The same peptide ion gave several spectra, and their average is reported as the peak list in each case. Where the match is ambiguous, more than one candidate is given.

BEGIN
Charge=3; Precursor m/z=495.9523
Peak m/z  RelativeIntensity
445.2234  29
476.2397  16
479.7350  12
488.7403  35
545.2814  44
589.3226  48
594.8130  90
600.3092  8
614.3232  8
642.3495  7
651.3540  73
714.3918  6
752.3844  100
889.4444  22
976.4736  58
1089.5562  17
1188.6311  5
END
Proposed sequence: ALIVLSHYLETAR
Assignment confidence: 99%
Molecular formula: C68H112N18O19
Share of listed intensity explained: 96%
Bonds covered: 8 of 12
Order not fixed by the main ion series: A1-L2, E10-R13
Matched peaks:
445.2234 → y7++
476.2397 → y4
479.7350 → y8-H2O++
488.7403 → y8++
545.2814 → y9++
589.3226 → y5
594.8130 → y10++
642.3495 → y11-H2O++
651.3540 → y11++
752.3844 → y6
889.4444 → y7
976.4736 → y8
1089.5562 → y9
1188.6311 → y10

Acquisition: The sample under study is from Zea mays. Spectra were acquired by CID fragmentation.